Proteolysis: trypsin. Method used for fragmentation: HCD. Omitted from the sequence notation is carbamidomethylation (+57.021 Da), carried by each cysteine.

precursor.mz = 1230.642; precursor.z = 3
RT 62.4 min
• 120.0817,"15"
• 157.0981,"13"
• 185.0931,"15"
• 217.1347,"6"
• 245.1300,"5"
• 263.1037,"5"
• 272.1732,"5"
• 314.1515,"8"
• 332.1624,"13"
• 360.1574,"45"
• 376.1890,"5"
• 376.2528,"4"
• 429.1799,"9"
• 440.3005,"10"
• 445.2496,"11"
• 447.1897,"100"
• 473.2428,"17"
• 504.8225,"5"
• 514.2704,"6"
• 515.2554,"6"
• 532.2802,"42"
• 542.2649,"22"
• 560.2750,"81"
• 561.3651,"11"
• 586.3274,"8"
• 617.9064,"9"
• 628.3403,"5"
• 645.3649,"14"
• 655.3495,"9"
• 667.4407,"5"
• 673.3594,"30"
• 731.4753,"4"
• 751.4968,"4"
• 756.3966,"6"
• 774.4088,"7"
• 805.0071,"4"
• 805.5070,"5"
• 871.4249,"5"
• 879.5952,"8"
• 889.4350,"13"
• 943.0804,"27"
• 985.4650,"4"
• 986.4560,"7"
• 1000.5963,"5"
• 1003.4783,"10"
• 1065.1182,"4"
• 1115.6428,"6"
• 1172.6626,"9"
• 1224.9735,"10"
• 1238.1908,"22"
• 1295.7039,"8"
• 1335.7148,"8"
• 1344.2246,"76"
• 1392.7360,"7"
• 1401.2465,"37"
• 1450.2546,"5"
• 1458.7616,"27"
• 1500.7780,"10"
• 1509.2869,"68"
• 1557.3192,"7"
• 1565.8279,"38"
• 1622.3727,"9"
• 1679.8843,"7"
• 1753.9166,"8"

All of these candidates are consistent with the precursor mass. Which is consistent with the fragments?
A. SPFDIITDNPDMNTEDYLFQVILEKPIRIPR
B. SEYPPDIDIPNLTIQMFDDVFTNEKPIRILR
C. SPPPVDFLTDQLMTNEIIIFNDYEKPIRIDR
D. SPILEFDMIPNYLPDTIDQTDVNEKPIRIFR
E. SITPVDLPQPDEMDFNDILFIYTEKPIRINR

Select A (SPFDIITDNPDMNTEDYLFQVILEKPIRIPR). Matched b and y fragment ions: 33 for A, 0 for B, 2 for C, 1 for D and 1 for E.

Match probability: 99%
Ion assignments:
272.1732 → y2
751.4968 → y6
376.2528 → y6^2+
879.5952 → y7
440.3005 → y7^2+
504.8225 → y8^2+
561.3651 → y9^2+
617.9064 → y10^2+
667.4407 → y11^2+
731.4753 → y12^2+
805.0071 → y13^2+
943.0804 → y15^2+
1000.5963 → y16^2+
1065.1182 → y17^2+
1115.6428 → y18^2+
1172.6626 → y19^2+
1238.1908 → y20^2+
1295.7039 → y21^2+
1344.2246 → y22^2+
1401.2465 → y23^2+
1458.7616 → y24^2+
1509.2869 → y25^2+
1565.8279 → y26^2+
1622.3727 → y27^2+
1679.8843 → y28^2+
185.0931 → b2
332.1624 → b3
447.1897 → b4
560.2750 → b5
673.3594 → b6
774.4088 → b7
889.4350 → b8
1003.4783 → b9
1335.7148 → y22-NH3^2+
1392.7360 → y23-NH3^2+
1450.2546 → y24-NH3^2+
1500.7780 → y25-NH3^2+
1557.3192 → y26-NH3^2+
314.1515 → b3-H2O
429.1799 → b4-H2O
542.2649 → b5-H2O
655.3495 → b6-H2O
756.3966 → b7-H2O
871.4249 → b8-H2O
985.4650 → b9-H2O
986.4560 → b9-NH3
157.0981 → a2
532.2802 → a5
645.3649 → a6
1224.9735 → precursor-NH3^3+
217.1347 → int(PF-CO)
245.1300 → int(PF)
263.1037 → int(FD)
360.1574 → int(PFD)
376.1890 → int(FDI)
473.2428 → int(PFDI)
586.3274 → int(PFDII)
120.0817 → imm F
805.5070 → y13^2+ isotope